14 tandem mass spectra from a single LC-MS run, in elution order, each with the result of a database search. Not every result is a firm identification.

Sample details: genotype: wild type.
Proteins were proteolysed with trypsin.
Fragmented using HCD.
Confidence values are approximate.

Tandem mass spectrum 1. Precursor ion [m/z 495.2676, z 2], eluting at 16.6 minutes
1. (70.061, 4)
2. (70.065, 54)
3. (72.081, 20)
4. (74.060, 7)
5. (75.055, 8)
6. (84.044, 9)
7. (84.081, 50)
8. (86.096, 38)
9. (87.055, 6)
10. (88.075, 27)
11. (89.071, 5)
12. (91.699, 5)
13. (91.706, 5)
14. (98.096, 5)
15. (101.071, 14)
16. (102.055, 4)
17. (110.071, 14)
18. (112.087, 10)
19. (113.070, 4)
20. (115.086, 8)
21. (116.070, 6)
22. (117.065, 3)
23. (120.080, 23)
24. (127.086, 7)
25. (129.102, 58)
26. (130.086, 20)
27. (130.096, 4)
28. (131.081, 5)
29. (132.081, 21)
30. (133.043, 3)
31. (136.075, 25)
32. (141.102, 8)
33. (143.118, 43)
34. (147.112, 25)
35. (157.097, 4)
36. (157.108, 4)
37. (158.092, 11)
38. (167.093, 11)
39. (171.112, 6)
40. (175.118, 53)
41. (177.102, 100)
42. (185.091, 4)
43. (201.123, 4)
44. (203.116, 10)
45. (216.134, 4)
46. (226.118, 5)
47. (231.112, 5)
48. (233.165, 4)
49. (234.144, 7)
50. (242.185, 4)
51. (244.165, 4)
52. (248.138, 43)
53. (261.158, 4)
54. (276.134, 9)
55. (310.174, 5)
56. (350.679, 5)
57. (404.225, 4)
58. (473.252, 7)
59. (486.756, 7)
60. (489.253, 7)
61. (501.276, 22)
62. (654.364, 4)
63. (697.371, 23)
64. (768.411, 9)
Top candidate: [Carbamidomethyl]-FAGRPTQR, 0.35 / something else, 0.65
Precursor neutral mass: 988.521 Da
Marked peaks:
175.12,y1
404.23,y3
501.28,y4
276.13,b2
489.25,b4
157.11,y1-18
158.09,y1-17
697.37,y6-17
768.41,y7-17
177.10,a1
248.14,a2
486.76,prec-17^2
70.07,P immonium
74.06,T immonium
84.04,Q-17 immonium
101.07,Q immonium
112.09,R-17 immonium
120.08,F immonium

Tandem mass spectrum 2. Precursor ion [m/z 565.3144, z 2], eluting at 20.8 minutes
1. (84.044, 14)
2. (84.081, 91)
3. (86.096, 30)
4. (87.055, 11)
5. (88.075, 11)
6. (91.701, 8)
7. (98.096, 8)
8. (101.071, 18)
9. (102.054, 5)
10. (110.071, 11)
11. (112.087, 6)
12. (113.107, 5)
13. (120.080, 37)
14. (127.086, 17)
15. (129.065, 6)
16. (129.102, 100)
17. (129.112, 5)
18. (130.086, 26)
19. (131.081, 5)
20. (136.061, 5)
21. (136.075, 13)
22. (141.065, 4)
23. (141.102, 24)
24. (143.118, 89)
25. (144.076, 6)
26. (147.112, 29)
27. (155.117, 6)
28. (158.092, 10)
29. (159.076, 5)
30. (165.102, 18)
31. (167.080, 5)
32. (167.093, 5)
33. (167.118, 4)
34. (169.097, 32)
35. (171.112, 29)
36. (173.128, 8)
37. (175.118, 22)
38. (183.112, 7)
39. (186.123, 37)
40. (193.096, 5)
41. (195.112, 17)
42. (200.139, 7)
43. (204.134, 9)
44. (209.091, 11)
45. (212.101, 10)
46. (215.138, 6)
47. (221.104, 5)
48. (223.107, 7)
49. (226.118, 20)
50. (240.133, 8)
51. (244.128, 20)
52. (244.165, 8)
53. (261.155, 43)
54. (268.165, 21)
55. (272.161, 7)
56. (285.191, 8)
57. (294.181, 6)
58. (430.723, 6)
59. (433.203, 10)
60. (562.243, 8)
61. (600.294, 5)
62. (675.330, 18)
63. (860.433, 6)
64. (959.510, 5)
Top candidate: unidentified
Precursor neutral mass: 1128.614 Da

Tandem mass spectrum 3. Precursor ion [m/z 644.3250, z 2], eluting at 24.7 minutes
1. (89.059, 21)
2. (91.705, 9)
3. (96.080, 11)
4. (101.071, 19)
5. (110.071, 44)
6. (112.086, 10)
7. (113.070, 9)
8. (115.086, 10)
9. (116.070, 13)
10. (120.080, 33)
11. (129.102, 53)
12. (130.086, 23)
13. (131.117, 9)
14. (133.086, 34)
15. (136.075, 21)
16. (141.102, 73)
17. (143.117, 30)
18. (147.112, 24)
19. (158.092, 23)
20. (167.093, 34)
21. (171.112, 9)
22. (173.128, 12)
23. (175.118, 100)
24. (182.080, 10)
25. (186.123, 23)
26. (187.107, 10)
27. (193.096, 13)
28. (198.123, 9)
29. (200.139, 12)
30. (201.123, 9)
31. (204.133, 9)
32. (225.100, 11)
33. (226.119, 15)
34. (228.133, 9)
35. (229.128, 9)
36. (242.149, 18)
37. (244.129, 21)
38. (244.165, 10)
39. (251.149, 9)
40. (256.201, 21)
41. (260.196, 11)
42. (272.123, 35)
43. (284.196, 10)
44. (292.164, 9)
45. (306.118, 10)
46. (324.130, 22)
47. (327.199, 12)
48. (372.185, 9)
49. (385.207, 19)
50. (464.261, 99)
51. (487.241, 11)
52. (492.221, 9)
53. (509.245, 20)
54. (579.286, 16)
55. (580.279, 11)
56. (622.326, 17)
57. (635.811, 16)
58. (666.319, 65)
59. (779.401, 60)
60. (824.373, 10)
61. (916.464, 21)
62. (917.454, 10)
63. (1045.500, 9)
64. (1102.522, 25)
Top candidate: [Carbamidomethyl]-KGEHLSDAFAR, 0.70 / something else, 0.30
Precursor neutral mass: 1286.635 Da
Marked peaks:
175.12,y1
464.26,y4
579.29,y5
666.32,y6
779.40,y7
916.46,y8
1045.50,y9
1102.52,y10
186.12,b1
372.19,b3
509.25,b4
622.33,b5
158.09,y1-17
229.13,y2-17
226.12,b2-17
492.22,b4-17
635.81,prec-17^2
173.13,int LS-28
201.12,int LS
251.15,int HL
306.12,int GEH-18
324.13,int GEH
110.07,H immonium
112.09,R-17 immonium
120.08,F immonium

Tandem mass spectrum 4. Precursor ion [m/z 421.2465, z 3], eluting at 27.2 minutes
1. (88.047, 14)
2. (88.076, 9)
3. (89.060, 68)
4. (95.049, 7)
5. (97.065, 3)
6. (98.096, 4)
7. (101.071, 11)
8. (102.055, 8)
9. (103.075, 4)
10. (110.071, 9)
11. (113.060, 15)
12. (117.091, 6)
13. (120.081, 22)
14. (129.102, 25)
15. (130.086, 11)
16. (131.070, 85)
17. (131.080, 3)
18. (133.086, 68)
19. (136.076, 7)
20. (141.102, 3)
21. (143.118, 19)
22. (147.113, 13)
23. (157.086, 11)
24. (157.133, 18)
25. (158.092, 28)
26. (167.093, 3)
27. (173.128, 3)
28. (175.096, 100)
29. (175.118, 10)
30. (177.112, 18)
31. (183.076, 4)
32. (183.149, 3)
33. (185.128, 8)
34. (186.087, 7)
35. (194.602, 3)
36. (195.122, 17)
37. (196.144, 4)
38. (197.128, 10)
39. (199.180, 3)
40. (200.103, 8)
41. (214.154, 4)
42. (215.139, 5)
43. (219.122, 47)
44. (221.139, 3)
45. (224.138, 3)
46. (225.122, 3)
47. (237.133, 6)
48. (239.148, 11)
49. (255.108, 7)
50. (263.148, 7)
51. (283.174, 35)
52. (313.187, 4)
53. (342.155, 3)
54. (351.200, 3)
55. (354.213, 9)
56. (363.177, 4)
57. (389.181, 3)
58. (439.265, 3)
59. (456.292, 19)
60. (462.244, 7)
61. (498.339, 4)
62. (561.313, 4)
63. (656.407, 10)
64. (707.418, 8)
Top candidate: LAQLEPGAHVVK, 0.30 / something else, 0.70
Precursor neutral mass: 1260.718 Da
Marked peaks:
147.11,y1
173.13,y3^2
707.42,y7
354.21,y7^2
185.13,b2
313.19,b3
129.10,y1-18
130.09,y1-17
157.13,a2
101.07,Q immonium
102.06,E immonium
110.07,H immonium

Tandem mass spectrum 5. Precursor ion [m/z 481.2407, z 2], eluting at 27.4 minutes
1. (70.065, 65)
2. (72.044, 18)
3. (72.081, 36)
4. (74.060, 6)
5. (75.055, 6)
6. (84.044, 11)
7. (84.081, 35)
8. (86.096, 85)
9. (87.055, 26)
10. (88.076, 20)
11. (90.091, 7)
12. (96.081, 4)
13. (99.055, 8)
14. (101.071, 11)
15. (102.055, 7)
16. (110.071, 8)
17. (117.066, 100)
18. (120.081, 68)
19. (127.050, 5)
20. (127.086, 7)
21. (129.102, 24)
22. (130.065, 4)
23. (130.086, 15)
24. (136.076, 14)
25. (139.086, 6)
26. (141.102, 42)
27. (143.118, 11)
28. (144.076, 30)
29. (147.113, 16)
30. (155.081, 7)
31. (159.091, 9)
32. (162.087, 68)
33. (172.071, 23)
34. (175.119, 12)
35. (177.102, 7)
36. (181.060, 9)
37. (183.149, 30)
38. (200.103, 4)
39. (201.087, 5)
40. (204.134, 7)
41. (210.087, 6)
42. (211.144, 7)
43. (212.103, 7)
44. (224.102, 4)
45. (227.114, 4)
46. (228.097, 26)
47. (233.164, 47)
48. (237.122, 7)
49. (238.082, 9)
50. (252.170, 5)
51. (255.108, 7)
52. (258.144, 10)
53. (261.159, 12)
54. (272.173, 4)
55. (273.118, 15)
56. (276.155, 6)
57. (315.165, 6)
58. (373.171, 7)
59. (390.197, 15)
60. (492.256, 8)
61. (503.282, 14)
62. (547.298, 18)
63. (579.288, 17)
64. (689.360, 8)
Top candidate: [Carbamidomethyl]-SQWLNEK, 0.75 / something else, 0.25
Precursor neutral mass: 960.467 Da
Marked peaks:
147.11,y1
276.16,y2
390.20,y3
503.28,y4
689.36,y5
273.12,b2
129.10,y1-18
130.09,y1-17
258.14,y2-18
373.17,y3-17
255.11,b2-18
117.07,a1
84.04,E-18 immonium
84.08,K-17 immonium
86.10,L/I immonium
87.06,N immonium
101.07,Q immonium
102.06,E immonium
159.09,W immonium

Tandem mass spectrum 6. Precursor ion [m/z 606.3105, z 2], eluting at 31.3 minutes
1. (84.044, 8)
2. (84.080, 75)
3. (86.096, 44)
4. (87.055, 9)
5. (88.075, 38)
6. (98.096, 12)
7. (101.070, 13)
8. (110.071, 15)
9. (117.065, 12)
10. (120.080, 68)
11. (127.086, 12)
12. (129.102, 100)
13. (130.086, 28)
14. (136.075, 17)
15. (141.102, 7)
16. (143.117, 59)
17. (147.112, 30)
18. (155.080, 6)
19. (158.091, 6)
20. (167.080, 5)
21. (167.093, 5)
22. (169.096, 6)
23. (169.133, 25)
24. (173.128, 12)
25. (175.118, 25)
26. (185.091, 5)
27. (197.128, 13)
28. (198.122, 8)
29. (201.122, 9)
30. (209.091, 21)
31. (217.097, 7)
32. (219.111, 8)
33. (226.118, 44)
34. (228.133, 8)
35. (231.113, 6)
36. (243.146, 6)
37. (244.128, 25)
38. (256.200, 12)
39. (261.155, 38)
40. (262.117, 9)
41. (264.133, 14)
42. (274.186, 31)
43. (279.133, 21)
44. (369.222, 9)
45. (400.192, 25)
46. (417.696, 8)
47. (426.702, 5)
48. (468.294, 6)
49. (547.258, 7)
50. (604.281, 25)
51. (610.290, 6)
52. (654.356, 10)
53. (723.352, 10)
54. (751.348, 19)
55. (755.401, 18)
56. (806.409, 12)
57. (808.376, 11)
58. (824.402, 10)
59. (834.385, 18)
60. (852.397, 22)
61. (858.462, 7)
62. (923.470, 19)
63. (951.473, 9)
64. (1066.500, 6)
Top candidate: [Carbamidomethyl]-RADFGFTVNK, 0.50 / RAD[Carbamidomethyl]FGFTVNK, 0.10 / something else, 0.40
The doubt is over which residue is modified.
Precursor neutral mass: 1210.606 Da
Marked peaks for the leading candidate:
147.11,y1
261.16,y2
400.19,b3
547.26,b4
604.28,b5
751.35,b6
852.40,b7
426.70,b7^2
951.47,b8
129.10,y1-18
130.09,y1-17
243.15,y2-18
244.13,y2-17
834.39,b7-18
417.70,b7-18^2
723.35,a6
824.40,a7
923.47,a8
84.08,K-17 immonium
87.06,N immonium
120.08,F immonium

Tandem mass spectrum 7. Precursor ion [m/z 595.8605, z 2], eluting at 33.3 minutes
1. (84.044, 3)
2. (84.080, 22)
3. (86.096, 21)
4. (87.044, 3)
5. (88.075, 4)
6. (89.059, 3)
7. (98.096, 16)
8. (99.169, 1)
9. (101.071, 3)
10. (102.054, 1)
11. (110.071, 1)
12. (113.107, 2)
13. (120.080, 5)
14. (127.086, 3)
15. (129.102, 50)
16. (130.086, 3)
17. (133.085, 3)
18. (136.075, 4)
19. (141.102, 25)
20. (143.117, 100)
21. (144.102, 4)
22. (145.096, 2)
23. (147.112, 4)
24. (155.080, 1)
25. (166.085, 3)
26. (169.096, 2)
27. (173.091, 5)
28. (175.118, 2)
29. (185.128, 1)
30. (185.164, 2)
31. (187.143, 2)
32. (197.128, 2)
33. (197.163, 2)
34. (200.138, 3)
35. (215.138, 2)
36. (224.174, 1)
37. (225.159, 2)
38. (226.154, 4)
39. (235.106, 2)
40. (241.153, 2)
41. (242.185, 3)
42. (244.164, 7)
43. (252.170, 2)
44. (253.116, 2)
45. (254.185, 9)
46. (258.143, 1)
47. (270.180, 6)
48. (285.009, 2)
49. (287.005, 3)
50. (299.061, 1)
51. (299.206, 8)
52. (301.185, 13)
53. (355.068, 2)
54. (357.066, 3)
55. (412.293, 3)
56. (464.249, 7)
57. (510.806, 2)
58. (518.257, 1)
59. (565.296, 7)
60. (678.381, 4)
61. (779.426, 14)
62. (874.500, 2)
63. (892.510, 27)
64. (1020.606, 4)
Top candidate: [Carbamidomethyl]-IKLTITYGPK, 0.90
Precursor neutral mass: 1189.706 Da
Marked peaks:
147.11,y1
244.16,y2
301.19,y3
464.25,y4
565.30,y5
678.38,y6
779.43,y7
892.51,y8
1020.61,y9
510.81,y9^2
299.21,b2
412.29,b3
129.10,y1-18
130.09,y1-17
226.15,y2-18
874.50,y8-18
143.12,a1
127.09,int GP-28
155.08,int GP
187.14,int LT-28
197.13,int LT-18
215.14,int LT
242.19,int KL
84.08,K-17 immonium
86.10,L/I immonium
136.08,Y immonium

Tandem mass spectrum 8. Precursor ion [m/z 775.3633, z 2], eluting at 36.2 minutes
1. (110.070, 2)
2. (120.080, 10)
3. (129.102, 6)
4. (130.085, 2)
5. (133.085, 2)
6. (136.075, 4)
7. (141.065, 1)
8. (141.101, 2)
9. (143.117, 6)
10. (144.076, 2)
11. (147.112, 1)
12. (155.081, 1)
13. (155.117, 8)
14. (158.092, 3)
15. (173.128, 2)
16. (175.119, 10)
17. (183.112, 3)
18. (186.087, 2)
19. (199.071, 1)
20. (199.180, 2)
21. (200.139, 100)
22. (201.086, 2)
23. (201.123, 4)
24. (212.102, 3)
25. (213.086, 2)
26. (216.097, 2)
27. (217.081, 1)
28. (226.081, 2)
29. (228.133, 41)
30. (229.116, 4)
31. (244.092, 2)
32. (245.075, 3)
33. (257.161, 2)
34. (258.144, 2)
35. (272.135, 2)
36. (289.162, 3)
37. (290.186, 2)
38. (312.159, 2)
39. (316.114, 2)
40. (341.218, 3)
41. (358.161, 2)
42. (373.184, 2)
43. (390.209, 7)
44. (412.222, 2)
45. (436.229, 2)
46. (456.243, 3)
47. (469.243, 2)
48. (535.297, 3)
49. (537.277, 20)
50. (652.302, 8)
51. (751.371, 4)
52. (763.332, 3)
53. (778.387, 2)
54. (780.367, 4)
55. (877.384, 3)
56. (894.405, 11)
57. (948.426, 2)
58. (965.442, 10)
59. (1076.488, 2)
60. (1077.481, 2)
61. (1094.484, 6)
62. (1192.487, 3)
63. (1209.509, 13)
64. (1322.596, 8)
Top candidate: [Carbamidomethyl]-GLIDEANQDFTNR, 0.70 / something else, 0.30
Precursor neutral mass: 1548.712 Da
Marked peaks:
175.12,y1
289.16,y2
390.21,y3
537.28,y4
652.30,y5
780.37,y6
894.41,y7
965.44,y8
1094.48,y9
1209.51,y10
1322.60,y11
228.13,b2
341.22,b3
456.24,b4
158.09,y1-17
272.14,y2-17
373.18,y3-17
763.33,y6-17
877.38,y7-17
1192.49,y10-17
200.14,a2
186.09,int AN
201.09,int EA
201.12,int ID-28
216.10,int TN
217.08,int DE-28
229.12,int ID
244.09,int QD
245.08,int DE
316.11,int DEA
358.16,int IDE
120.08,F immonium

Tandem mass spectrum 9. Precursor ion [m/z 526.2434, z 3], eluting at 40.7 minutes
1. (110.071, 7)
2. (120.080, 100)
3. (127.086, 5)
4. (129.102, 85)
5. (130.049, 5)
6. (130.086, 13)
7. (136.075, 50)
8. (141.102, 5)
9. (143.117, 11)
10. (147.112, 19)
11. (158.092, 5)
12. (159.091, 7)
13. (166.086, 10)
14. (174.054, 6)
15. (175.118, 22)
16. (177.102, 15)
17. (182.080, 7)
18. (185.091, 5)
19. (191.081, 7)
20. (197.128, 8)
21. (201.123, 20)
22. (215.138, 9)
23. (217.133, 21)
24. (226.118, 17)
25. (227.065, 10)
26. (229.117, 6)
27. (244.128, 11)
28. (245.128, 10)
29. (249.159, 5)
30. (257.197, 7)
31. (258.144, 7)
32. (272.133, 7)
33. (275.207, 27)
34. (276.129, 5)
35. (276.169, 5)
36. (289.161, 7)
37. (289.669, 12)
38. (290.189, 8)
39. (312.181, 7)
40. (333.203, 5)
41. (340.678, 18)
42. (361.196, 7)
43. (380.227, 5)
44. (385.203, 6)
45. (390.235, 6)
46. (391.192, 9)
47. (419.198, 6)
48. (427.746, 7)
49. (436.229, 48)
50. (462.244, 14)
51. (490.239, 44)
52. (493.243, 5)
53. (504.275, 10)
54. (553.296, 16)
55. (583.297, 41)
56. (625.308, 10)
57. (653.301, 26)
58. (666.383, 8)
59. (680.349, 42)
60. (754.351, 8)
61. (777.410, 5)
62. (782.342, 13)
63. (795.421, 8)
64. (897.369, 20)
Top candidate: [Carbamidomethyl]-RFEYEDPFFNR, 0.65 / something else, 0.35
Precursor neutral mass: 1575.708 Da
Marked peaks:
175.12,y1
289.16,y2
436.23,y3
583.30,y4
680.35,y5
340.68,y5^2
361.20,b2
490.24,b3
653.30,b4
782.34,b5
897.37,b6
158.09,y1-17
272.13,y2-17
419.20,y3-17
333.20,a2
462.24,a3
625.31,a4
754.35,a5
217.13,int PF-28
245.13,int PF
120.08,F immonium
136.08,Y immonium

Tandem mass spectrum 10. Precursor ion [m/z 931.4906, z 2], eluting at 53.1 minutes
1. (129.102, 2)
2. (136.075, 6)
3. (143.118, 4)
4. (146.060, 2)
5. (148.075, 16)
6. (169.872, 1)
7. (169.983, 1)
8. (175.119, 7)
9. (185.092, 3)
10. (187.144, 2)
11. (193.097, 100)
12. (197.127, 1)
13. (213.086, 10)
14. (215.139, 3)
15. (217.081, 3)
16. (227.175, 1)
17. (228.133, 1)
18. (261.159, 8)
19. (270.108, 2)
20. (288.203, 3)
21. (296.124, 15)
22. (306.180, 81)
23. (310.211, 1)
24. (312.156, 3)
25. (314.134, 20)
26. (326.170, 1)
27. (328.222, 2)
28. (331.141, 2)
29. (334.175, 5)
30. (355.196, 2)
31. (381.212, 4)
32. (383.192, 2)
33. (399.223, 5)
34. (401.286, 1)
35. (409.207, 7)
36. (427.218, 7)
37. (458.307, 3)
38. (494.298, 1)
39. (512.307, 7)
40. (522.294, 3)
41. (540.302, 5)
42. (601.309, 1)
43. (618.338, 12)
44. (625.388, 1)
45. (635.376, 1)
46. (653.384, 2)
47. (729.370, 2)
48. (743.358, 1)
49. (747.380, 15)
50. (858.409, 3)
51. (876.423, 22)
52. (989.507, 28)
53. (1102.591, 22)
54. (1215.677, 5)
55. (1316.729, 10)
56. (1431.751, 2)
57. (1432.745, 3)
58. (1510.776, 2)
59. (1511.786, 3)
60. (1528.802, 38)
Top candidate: [Carbamidomethyl]-YLPDTLLLEEC[Carbamidomethyl]GLLR, 0.65 / something else, 0.35
Precursor neutral mass: 1860.967 Da
Marked peaks:
175.12,y1
288.20,y2
401.29,y3
458.31,y4
618.34,y5
747.38,y6
876.42,y7
989.51,y8
1102.59,y9
1215.68,y10
1316.73,y11
1431.75,y12
1528.80,y13
334.18,b2
601.31,y5-17
729.37,y6-18
858.41,y7-18
1511.79,y13-17
193.10,a1
306.18,a2
185.09,int PD-28
187.14,int TL-28
197.13,int TL-18
213.09,int PD
215.14,int TL
217.08,int DT
227.18,int LL
296.12,int PDT-18
310.21,int TLL-18
314.13,int PDT
326.17,int LPD
328.22,int TLL
331.14,int C[Carbamidomethyl]GL
427.22,int LPDT
540.30,int PDTLL
653.38,int PDTLLL
136.08,Y immonium
1432.75,y12 isotope

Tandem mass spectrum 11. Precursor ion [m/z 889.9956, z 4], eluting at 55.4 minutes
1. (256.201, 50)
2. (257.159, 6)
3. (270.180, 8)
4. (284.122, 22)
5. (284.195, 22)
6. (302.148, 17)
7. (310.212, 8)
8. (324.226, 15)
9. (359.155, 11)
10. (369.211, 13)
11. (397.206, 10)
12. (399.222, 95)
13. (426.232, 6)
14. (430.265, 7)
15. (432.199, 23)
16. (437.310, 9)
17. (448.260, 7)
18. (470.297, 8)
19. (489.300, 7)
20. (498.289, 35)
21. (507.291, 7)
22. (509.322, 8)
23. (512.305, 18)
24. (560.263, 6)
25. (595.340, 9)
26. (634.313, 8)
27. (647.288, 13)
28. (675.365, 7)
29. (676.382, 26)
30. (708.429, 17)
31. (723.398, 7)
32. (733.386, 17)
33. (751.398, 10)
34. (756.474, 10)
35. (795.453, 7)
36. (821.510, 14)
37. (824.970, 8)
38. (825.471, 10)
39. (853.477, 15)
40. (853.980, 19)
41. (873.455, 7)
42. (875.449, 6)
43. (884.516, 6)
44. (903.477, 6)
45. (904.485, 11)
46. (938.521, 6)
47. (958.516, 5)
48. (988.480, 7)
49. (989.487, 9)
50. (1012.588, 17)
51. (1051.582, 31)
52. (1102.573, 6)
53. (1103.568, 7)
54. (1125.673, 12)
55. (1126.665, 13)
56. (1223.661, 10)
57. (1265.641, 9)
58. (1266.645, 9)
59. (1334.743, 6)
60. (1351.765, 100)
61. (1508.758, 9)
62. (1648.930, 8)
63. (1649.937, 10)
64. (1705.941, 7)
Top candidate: [Carbamidomethyl]-LLDVPILLTEQYPEGLGPTVPELGAQGIRPVSK, 0.75 / something else, 0.25
Precursor neutral mass: 3555.953 Da
Marked peaks:
430.27,y4
756.47,y7
884.52,y8
1012.59,y10
1125.67,y11
1351.77,y13
676.38,y13^2
1648.93,y16
824.97,y16^2
1705.94,y17
853.48,y17^2
938.52,y19^2
1051.58,y21^2
284.20,b2
399.22,b3
498.29,b4
595.34,b5
708.43,b6
821.51,b7
1334.74,y13-17
256.20,a2
470.30,a4
284.12,int PEG
310.21,int VPI
324.23,int PIL
359.16,int TEQ
369.21,int LGPT
397.21,int PEGL
437.31,int PILL
825.47,y16^2 isotope
853.98,y17^2 isotope
1649.94,y16 isotope

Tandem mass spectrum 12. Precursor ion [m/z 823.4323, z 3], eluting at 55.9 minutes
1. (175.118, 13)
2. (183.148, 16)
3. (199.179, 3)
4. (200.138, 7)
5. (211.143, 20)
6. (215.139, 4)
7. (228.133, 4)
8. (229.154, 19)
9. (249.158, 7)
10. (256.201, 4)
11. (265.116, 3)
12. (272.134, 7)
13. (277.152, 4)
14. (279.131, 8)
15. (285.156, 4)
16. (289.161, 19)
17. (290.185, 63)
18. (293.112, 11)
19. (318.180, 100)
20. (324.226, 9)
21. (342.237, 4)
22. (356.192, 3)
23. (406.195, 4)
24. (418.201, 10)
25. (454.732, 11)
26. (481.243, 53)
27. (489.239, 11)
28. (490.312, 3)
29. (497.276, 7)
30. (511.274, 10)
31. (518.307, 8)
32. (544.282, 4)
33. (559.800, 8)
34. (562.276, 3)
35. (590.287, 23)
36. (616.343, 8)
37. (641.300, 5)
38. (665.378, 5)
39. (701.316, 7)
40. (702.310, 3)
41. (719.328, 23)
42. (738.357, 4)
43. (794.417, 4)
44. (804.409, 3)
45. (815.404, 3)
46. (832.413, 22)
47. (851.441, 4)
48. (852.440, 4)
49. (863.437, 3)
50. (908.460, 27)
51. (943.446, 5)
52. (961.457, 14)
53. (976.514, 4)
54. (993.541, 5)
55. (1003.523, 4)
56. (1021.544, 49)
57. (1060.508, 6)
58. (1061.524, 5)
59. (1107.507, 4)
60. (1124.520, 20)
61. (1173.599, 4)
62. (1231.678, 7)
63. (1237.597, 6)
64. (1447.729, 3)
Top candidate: none found
Precursor neutral mass: 2467.275 Da

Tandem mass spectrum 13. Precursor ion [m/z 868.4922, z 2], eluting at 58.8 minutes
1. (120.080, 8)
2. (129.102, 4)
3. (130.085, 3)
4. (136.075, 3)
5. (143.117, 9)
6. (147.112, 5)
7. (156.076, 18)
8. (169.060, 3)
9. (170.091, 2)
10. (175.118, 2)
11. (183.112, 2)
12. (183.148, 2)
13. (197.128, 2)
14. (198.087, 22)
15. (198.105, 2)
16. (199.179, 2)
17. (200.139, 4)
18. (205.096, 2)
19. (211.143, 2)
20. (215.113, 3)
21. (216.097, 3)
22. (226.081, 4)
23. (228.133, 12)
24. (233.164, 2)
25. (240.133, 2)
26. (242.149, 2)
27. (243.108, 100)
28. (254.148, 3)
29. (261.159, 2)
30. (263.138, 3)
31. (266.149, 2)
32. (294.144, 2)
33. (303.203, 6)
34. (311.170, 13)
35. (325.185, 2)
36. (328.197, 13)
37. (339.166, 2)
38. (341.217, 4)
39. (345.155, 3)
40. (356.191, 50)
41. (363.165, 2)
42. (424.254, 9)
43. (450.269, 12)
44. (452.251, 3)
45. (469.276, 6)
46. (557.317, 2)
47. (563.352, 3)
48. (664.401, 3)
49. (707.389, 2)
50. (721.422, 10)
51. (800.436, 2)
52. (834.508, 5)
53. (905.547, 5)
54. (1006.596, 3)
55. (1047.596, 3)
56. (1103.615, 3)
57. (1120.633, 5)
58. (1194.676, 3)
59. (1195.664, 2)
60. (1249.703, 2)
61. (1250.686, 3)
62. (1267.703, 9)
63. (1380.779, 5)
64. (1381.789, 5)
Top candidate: [Carbamidomethyl]-ANIIFNTALGTIFGVK, 0.70 / something else, 0.30
Precursor neutral mass: 1734.970 Da
Marked peaks:
147.11,y1
303.20,y3
450.27,y4
563.35,y5
664.40,y6
721.42,y7
834.51,y8
905.55,y9
1006.60,y10
1120.63,y11
1267.70,y12
1380.78,y13
243.11,b2
356.19,b3
469.28,b4
129.10,y1-18
130.09,y1-17
1103.62,y11-17
1250.69,y12-17
226.08,b2-17
339.17,b3-17
452.25,b4-17
215.11,a2
328.20,a3
198.09,int NT-18
200.14,int NI-28
205.10,int FG
216.10,int NT
228.13,int NI
233.16,int IF-28
242.15,int ALG
261.16,int IF
341.22,int NII
345.16,int FNT-18
363.17,int FNT
120.08,F immonium
1381.79,y13 isotope

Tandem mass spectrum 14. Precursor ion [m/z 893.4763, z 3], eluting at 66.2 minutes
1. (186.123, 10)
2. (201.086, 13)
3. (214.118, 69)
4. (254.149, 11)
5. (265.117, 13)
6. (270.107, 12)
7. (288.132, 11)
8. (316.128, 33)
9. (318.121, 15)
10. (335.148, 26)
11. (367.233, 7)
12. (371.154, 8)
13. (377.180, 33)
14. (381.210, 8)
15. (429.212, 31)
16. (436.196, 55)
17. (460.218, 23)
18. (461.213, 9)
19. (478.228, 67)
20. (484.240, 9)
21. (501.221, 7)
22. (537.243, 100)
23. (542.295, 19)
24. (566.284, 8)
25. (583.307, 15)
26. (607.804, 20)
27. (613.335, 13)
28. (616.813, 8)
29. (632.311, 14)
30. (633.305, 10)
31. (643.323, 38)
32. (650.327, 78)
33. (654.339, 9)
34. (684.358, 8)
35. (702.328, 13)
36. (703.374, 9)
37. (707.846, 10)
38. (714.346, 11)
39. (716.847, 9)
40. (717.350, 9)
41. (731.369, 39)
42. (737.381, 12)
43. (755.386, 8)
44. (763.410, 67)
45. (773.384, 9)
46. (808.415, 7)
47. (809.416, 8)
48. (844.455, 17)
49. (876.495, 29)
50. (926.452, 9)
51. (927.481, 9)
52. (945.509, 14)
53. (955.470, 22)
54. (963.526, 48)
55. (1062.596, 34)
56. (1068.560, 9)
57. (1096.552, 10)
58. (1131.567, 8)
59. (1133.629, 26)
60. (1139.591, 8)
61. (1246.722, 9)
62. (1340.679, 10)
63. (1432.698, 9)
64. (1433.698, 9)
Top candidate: [Carbamidomethyl]-VGYTPGVLTDATAELAVSLLLTTC[Carbamidomethyl]R, 0.75 / something else, 0.25
Precursor neutral mass: 2677.407 Da
Marked peaks:
335.15,y2
436.20,y3
537.24,y4
650.33,y5
763.41,y6
876.50,y7
963.53,y8
1062.60,y9
1133.63,y10
1246.72,y11
214.12,b2
377.18,b3
478.23,b4
731.37,b7
844.46,b8
945.51,b9
1131.57,b11
1432.70,b14
318.12,y2-17
633.31,y5-17
460.22,b4-18
927.48,b9-18
186.12,a2
703.37,a7
201.09,int AE
254.15,int PGV
265.12,int YT
367.23,int PGVL
583.31,int PGVLTD
1433.70,b14 isotope